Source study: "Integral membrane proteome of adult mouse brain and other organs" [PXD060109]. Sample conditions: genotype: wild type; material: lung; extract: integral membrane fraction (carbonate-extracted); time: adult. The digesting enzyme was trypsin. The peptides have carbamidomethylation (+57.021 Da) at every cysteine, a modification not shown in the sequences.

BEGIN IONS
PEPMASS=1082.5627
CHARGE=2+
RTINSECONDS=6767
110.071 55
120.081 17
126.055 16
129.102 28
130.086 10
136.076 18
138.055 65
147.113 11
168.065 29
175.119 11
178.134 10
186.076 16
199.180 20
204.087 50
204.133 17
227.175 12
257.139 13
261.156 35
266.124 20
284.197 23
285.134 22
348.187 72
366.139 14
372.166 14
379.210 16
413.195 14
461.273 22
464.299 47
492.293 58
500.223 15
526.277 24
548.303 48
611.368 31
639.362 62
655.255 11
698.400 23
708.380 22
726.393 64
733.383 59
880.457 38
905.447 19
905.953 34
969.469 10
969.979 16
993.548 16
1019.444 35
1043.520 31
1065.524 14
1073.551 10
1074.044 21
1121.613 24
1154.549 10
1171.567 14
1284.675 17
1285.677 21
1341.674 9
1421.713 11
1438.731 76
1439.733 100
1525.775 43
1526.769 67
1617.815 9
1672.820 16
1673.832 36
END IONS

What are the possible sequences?
- IIGAHFSPGLQYFGQSLSGGK, probability 0.99

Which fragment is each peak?
110.071: imm. H, 120.081: imm. F, 129.102: y1-H2O, 130.086: y1-NH3, 136.076: imm. Y, 147.113: y1, 199.180: a2, 204.133: y2, 227.175: b2, 257.139: internal-HF-CO, 261.156: y3, 266.124: internal-GAH, 284.197: b3, 285.134: internal-HF, 348.187: y4, 372.166: internal-HFS, 379.210: internal-IGAH, 413.195: internal-GAHF, 461.273: y5, 464.299: a5, 492.293: b5, 548.303: y6, 611.368: a6, 639.362: b6, 698.400: a7, 708.380: b7-H2O, 726.393: b7, 733.383: y8, 880.457: b9, 905.447: y17^2+, 905.953: y17^2+ isotope, 969.469: y19^2+, 969.979: y19^2+ isotope, 993.548: b10, 1043.520: y10, 1073.551: prec-H2O^2+, 1074.044: prec-NH3^2+, 1121.613: b11, 1154.549: y11-NH3, 1171.567: y11, 1284.675: b12, 1285.677: b12 isotope, 1341.674: y13, 1421.713: y14-NH3, 1438.731: y14, 1439.733: y14 isotope, 1525.775: y15, 1526.769: y15 isotope, 1672.820: y16

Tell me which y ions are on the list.
y1, y2, y3, y4, y5, y6, y8, y10, y11, y13, y14, y15, y16, y17 and y19.

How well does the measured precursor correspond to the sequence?
The m/z calculates to 1082.5629, so the error is -0.2 ppm.